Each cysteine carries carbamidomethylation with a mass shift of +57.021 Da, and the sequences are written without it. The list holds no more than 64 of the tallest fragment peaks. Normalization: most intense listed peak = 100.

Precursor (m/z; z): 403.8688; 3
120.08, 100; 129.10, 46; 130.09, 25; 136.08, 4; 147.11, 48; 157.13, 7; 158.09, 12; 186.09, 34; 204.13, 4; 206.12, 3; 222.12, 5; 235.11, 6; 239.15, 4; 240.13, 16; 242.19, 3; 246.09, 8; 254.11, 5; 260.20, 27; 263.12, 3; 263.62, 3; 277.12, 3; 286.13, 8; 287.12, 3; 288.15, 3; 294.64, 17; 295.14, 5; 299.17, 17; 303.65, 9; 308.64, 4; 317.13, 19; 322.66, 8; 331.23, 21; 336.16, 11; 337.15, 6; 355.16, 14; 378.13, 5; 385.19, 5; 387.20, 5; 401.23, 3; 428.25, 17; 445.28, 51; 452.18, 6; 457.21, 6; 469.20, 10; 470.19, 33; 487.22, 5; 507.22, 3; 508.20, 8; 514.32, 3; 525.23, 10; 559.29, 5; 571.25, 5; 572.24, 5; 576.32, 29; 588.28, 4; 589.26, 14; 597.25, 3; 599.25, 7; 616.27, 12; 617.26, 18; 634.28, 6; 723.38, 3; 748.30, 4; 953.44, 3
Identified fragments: y1 +K = 147.11; y2 +I = 260.20; y3 +A = 331.23; y4 +N = 445.28; y5 +M = 576.32; y6 +F = 723.38; y8 +DD = 953.44; b4 = 487.22; b5 +F = 634.28; y1-H2O = 129.10; y1-NH3 = 130.09; y2-H2O = 242.19; y4-NH3 = 428.25; y5-NH3 = 559.29; b2-H2O = 239.15; b2-NH3 = 240.13; b2-H2O 2+ = 120.08; b3-NH3 = 355.16; b4-H2O = 469.20; b4-NH3 = 470.19; b4-H2O 2+ = 235.11; b5-H2O = 616.27; b5-NH3 = 617.26; b5-H2O 2+ = 308.64; b6-NH3 = 748.30; int. NA-CO = 158.09; int. NA = 186.09; int. MN = 246.09; int. NAI = 299.17; int. MNA = 317.13; int. DDF = 378.13
ID: QKDDFMNAIK 0.99
Mods: none
Molecular formula: C52H84N14O17S
Calculated mass: 1208.5860 Da
Explained intensity: 75%
Bond coverage: 7 of 9
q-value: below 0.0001
Measured neutral mass: 1208.585 Da
Order not fixed by the main ion series: Q1-K2

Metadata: Enzymatic digestion was performed using trypsin. Tandem mass spectra were obtained on Orbitrap Exploris 480 by means of HCD fragmentation.